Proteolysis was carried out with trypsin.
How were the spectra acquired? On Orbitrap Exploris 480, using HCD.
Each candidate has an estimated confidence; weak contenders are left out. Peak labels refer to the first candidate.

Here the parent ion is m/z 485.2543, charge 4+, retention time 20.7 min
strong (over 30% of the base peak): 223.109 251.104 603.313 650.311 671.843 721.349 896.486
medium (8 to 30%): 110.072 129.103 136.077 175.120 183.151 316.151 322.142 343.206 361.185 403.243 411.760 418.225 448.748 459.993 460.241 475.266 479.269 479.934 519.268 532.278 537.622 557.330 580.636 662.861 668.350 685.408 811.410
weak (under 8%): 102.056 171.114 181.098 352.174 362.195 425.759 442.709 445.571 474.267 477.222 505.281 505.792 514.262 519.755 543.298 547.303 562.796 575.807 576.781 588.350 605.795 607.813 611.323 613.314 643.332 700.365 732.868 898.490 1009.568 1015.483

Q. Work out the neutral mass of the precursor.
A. 1936.988 Da, found by subtracting 1.00728 from the m/z and multiplying the difference by 4.

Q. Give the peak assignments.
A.
y1 +R 175.120
y3 +EG 361.185
y3++ 181.098
y4 +I 474.267
y5 +E 603.313
b6 811.410
b8++ +PE 519.268
b9++ +I 575.807
b10++ +A 611.323
b11++ +N 668.350
b12++ +E 732.868
a1 102.056
H immonium 110.072

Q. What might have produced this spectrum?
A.
1. EFLRQHPEIANEIEGR, 0.99
Probably co-isolated: SYAMTGWR/2 at m/z 486.23, with b2 251.104, b3 322.142, y3 418.225, y5 650.311, y6 721.349